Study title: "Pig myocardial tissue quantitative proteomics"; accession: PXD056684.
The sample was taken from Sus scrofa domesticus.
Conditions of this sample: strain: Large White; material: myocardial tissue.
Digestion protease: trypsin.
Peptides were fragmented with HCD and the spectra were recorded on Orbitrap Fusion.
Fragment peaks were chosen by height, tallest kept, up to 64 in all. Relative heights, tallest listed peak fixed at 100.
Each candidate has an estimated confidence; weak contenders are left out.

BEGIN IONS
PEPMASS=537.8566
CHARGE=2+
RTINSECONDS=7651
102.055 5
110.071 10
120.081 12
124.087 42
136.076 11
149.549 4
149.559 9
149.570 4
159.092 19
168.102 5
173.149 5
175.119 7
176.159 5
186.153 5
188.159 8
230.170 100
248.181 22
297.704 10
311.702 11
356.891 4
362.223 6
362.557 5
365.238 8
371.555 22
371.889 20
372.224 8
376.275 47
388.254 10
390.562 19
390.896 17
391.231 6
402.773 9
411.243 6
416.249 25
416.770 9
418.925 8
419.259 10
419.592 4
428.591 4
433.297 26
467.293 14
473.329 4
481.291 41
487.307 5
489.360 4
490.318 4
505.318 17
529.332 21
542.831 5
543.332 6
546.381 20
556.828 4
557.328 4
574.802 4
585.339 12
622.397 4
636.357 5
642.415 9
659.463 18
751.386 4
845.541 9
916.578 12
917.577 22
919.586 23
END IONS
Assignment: [Acetyl]-FLILIGK[TMT6plex]
Certainty: strong, 90%
Elemental formula: C51[13C]4H92N9[15N]O11 | From protein: Tetraspanin 13 (A0A8D1S7Z8) | Precursor neutral mass: 1073.699 Da
Peaks accounted for: y1+ 376.275, y2+ 433.297, y3+ 546.381, y4+ 659.463, b3+ 416.249, b4+ 529.332, b5+ 642.415, a3+ 388.254, Imm-F 120.081, intact tag 230.170